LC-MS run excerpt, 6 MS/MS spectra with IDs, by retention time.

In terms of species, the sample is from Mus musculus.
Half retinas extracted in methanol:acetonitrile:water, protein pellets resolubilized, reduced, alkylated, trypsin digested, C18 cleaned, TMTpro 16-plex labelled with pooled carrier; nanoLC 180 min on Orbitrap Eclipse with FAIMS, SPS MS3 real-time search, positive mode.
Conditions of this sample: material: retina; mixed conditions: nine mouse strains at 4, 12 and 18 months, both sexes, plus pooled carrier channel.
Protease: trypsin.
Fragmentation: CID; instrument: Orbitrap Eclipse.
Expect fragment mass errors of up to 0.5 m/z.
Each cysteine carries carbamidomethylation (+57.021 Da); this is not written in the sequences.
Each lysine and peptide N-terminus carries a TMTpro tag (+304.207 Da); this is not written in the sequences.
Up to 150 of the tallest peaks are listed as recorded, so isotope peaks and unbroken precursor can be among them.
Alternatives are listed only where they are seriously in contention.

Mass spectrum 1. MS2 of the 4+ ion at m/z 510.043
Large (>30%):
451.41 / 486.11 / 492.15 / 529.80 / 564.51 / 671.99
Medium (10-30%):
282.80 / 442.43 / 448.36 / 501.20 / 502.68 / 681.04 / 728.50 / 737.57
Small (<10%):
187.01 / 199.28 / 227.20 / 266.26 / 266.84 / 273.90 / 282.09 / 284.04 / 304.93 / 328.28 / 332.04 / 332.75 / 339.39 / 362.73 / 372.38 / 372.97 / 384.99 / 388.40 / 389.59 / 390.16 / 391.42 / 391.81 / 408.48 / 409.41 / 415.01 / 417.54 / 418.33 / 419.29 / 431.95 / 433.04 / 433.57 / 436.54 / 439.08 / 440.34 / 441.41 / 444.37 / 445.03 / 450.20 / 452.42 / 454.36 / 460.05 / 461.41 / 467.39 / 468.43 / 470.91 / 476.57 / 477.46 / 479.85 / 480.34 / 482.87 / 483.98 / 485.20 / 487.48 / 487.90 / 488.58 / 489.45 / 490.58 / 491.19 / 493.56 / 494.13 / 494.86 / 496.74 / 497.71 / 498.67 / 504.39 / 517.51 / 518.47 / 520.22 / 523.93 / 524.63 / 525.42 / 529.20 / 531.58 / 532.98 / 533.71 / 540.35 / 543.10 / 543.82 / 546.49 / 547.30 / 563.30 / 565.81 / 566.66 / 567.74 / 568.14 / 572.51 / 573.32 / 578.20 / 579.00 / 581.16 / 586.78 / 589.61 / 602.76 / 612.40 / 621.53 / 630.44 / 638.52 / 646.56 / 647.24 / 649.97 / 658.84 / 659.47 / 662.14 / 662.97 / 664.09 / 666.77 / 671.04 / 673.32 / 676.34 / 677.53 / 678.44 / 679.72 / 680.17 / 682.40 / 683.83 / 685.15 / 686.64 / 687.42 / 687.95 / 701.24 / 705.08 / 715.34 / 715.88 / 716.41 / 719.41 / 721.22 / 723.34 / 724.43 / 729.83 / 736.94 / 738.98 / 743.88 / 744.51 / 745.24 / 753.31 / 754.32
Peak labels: 451.41 y1, 564.51 y2, 282.80 y2²⁺, 677.53 y3, 339.39 y3²⁺, 442.43 b1, 681.04 b10²⁺, 737.57 b11²⁺, 621.53 b9-H2O²⁺, 671.99 b10-H2O²⁺, 728.50 b11-H2O²⁺, 452.42 y1 M+1, 678.44 y3 M+1
Putative peptide: HEDTNLASSTIIK
Reliability: 98%
Mods: only the fixed ones | Intensity explained: 43% | Species: Mus musculus

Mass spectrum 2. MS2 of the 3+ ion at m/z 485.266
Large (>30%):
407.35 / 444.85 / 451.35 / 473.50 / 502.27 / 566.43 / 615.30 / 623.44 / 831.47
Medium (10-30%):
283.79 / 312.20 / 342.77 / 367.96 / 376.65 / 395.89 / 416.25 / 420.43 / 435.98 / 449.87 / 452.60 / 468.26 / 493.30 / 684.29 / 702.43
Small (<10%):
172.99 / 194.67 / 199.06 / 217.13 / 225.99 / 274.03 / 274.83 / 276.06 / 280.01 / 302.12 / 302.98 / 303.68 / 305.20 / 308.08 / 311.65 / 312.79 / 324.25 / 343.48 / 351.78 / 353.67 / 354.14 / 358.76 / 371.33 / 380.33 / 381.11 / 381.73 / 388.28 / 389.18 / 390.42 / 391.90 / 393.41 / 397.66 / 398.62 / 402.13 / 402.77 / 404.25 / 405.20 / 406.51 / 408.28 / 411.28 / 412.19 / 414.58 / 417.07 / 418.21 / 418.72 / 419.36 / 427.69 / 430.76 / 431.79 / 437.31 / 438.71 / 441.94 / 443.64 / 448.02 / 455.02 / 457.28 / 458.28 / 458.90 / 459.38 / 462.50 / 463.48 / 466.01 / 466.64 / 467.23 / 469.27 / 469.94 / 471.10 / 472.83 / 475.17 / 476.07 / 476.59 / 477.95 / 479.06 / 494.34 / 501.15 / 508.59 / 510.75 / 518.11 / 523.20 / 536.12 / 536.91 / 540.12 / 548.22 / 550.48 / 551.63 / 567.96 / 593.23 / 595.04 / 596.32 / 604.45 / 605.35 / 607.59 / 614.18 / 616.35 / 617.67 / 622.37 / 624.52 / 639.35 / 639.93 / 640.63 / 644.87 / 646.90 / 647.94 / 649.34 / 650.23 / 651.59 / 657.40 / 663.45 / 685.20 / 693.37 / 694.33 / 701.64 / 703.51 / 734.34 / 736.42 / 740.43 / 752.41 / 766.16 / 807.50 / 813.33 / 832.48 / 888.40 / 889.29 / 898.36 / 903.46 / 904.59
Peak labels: 451.35 y1, 566.43 y2, 283.79 y2²⁺, 623.44 y3, 312.20 y3²⁺, 376.65 y4²⁺, 420.43 y5²⁺, 468.26 b1, 615.30 b2, 702.43 b3, 831.47 b4, 416.25 b4²⁺, 888.40 b5, 444.85 b5²⁺, 502.27 b6²⁺, 367.96 y4-H2O²⁺, 411.28 y5-H2O²⁺, 407.35 b4-H2O²⁺, 435.98 b5-H2O²⁺, 493.30 b6-H2O²⁺, 469.27 b1 M+1, 616.35 b2 M+1, 624.52 y3 M+1, 703.51 b3 M+1, 832.48 b4 M+1, 889.29 b5 M+1
Putative peptide: YFSEGDK
Reliability: 99%
Mods: only the fixed ones | Intensity explained: 64% | Species: Mus musculus

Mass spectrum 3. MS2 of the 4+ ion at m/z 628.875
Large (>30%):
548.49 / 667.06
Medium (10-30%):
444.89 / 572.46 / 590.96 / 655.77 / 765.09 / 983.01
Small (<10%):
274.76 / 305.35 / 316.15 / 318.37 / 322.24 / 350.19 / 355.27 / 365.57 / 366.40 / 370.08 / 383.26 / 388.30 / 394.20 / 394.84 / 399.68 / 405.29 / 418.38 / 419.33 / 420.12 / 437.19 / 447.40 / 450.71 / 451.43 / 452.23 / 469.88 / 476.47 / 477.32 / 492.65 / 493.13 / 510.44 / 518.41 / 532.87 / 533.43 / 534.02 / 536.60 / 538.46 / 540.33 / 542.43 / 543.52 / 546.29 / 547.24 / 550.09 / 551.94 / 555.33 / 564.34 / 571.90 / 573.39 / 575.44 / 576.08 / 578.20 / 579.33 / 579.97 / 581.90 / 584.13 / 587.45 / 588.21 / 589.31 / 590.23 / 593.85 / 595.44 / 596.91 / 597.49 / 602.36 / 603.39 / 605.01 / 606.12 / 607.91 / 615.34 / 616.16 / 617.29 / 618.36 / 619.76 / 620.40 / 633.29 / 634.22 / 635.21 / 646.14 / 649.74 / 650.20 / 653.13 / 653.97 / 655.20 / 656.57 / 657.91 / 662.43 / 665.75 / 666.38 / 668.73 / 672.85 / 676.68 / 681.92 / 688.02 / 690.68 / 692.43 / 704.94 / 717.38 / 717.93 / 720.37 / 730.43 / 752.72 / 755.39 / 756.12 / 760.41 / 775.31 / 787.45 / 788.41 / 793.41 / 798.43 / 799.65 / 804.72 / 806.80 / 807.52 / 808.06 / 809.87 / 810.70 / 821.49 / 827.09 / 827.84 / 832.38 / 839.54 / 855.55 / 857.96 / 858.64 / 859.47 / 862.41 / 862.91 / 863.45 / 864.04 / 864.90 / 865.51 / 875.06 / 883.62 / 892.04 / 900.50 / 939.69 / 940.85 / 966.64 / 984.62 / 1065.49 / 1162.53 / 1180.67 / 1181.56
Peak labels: 451.43 y1, 548.49 y2, 274.76 y2²⁺, 318.37 y3²⁺, 798.43 y4, 984.62 y5, 1180.67 y7, 590.96 y7²⁺, 419.33 b1, 787.45 b5, 667.06 b7²⁺, 765.09 b9²⁺, 857.96 b10²⁺, 939.69 b11²⁺, 983.01 b12²⁺, 603.39 a3, 788.41 b5 M+1, 1181.56 y7 M+1
Putative peptide: NPDVGLKPVWYSPK
Reliability: 99%
Mods: only the fixed ones | Intensity explained: 52% | Species: Mus musculus

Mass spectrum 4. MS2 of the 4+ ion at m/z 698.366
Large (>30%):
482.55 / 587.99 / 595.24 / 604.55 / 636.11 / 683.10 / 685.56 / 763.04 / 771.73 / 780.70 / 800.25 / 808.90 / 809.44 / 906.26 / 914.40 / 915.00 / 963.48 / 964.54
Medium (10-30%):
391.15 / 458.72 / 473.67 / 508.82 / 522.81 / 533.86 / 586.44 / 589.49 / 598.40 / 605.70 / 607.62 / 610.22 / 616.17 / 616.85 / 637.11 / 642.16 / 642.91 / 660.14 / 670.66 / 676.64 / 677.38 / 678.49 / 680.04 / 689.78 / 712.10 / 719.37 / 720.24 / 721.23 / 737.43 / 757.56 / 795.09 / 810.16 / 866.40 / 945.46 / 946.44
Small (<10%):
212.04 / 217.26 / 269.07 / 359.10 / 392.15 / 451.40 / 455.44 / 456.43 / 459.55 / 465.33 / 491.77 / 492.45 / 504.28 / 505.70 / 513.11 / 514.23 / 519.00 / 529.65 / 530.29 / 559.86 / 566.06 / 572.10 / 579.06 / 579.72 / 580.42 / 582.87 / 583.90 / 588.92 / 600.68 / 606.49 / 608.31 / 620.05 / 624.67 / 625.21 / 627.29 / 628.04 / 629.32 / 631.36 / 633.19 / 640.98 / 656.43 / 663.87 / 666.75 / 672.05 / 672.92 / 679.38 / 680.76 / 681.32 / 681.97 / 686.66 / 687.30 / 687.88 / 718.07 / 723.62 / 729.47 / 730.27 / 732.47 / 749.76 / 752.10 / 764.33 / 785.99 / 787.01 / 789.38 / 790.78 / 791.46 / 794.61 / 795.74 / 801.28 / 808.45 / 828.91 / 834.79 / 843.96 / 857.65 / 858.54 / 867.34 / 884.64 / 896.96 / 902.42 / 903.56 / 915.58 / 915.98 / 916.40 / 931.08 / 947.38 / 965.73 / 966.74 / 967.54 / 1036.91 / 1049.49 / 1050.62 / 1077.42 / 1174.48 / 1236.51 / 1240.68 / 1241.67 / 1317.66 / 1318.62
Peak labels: 391.15 y3, 504.28 y4, 719.37 y6, 866.40 y7, 963.48 y8, 482.55 y8²⁺, 587.99 y10²⁺, 616.17 y11²⁺, 586.44 b7²⁺, 636.11 b8²⁺, 780.70 b11²⁺, 808.90 b12²⁺, 914.40 b14²⁺, 945.46 y8-H2O, 946.44 y8-NH3, 720.24 y6 M+1, 867.34 y7 M+1, 947.38 y8-NH3 M+1, 964.54 y8 M+1
Putative peptide: EYQPHVIVSTTGPNPFNTLTDR
Reliability: 99%
Mods: only the fixed ones | Intensity explained: 30% | Species: Mus musculus

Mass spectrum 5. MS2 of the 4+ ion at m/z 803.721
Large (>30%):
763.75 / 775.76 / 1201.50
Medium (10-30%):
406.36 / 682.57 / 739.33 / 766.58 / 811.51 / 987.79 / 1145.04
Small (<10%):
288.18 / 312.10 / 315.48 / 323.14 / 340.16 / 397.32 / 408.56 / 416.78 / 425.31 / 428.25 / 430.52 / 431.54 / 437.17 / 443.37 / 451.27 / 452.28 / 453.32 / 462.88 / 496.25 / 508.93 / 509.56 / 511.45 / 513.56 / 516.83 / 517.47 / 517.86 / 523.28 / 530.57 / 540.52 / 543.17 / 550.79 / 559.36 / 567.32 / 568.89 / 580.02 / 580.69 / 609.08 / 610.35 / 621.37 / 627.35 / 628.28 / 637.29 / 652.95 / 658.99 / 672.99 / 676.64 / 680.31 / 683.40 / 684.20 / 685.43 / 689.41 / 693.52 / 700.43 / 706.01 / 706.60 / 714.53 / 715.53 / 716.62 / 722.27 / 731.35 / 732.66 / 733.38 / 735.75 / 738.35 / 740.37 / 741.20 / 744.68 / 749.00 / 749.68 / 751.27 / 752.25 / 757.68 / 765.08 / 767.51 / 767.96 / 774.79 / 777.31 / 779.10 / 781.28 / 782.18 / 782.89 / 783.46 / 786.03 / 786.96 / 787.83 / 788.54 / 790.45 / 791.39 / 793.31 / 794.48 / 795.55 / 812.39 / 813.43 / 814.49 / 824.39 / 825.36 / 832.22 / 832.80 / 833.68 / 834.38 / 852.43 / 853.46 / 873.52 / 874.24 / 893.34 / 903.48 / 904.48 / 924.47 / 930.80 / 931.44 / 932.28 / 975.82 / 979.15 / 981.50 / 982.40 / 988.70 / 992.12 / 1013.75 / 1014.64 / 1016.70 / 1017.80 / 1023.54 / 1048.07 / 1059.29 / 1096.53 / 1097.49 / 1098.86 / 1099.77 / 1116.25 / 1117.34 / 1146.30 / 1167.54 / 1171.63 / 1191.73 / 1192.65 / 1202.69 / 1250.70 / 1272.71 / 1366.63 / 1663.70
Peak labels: 627.35 y5, 811.51 y7, 406.36 y7²⁺, 775.76 b9²⁺, 873.52 b11²⁺, 987.79 b13²⁺, 1023.54 b14²⁺, 1116.25 b16²⁺, 1145.04 b17²⁺, 1201.50 b18²⁺, 610.35 y5-NH3, 794.48 y7-NH3, 766.58 b9-H2O²⁺, 628.28 y5 M+1, 795.55 y7-NH3 M+1, 812.39 y7 M+1
Putative peptide: VLGDTLLTKPVDIAADGLPSPNQLR
Reliability: 99%
Mods: only the fixed ones | Intensity explained: 48% | Species: Mus musculus

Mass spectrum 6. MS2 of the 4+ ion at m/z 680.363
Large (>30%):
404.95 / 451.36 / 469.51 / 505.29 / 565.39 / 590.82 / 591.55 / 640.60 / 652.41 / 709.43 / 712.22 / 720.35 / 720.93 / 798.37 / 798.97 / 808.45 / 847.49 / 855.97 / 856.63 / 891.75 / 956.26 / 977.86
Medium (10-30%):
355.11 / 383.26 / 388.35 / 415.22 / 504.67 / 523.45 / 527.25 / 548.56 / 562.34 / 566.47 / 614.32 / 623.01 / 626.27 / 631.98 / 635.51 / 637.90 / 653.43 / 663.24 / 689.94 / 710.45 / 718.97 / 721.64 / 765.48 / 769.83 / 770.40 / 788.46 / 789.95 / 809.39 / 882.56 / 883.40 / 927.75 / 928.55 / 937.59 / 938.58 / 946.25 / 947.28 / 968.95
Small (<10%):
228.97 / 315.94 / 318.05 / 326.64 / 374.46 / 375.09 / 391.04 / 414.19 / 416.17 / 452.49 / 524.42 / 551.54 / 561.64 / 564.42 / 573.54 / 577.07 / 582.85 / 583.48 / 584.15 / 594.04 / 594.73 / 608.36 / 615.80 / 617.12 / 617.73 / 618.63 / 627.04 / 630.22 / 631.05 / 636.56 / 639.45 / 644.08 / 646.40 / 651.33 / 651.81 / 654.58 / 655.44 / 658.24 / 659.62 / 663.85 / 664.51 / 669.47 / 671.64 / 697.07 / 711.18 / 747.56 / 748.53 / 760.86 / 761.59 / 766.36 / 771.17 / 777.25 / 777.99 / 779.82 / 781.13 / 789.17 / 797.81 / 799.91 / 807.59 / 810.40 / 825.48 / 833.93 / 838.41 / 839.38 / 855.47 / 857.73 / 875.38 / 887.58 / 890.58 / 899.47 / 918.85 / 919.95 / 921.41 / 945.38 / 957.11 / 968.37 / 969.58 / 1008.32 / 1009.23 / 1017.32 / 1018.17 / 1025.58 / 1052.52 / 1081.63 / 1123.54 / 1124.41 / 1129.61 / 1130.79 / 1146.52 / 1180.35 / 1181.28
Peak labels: 451.36 y1, 565.39 y2, 652.41 y3, 765.48 y4, 383.26 y4²⁺, 583.48 y8²⁺, 663.24 y9²⁺, 720.35 y10²⁺, 770.40 y11²⁺, 798.37 y12²⁺, 855.97 y13²⁺, 891.75 y14²⁺, 956.26 y15²⁺, 523.45 b2, 709.43 b3, 808.45 b4, 937.59 b5, 1123.54 b7, 640.60 b9²⁺, 977.86 b15²⁺, 505.29 b2-H2O, 452.49 y1 M+1, 524.42 b2 M+1, 566.47 y2 M+1, 653.43 y3 M+1, 710.45 b3 M+1, 766.36 y4 M+1, 809.39 b4 M+1, 938.58 b5 M+1, 1124.41 b7 M+1
Putative peptide: FAWVEADGVNCIMGVLSNK
Reliability: 99%
Mods: only the fixed ones | Intensity explained: 44% | Species: Mus musculus